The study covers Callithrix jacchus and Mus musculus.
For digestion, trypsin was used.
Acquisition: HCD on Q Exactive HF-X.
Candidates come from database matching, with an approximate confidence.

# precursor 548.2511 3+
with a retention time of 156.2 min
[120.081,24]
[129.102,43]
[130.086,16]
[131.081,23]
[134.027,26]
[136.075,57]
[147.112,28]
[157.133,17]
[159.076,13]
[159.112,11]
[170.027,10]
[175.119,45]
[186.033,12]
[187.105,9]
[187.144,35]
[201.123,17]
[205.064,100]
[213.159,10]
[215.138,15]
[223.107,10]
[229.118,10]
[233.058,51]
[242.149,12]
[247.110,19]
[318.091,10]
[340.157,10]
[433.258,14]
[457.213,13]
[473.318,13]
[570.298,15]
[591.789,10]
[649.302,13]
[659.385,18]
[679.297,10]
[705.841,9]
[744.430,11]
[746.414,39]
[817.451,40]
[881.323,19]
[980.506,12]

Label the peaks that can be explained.
131.081 -> int. AS-CO; 136.075 -> Y immonium; 159.076 -> int. AS; 175.119 -> y1+; 201.123 -> int. LD-CO; 205.064 -> a2+; 229.118 -> int. LD; 233.058 -> b2+; 318.091 -> int. DDS; 473.318 -> y4+; 591.789 -> y11++; 649.302 -> y12++; 659.385 -> y6+; 705.841 -> y13++; 746.414 -> y7+; 817.451 -> y8+; 980.506 -> y9+

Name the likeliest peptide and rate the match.
AC[+58.0055]LDDSYASGEGLKR [99%]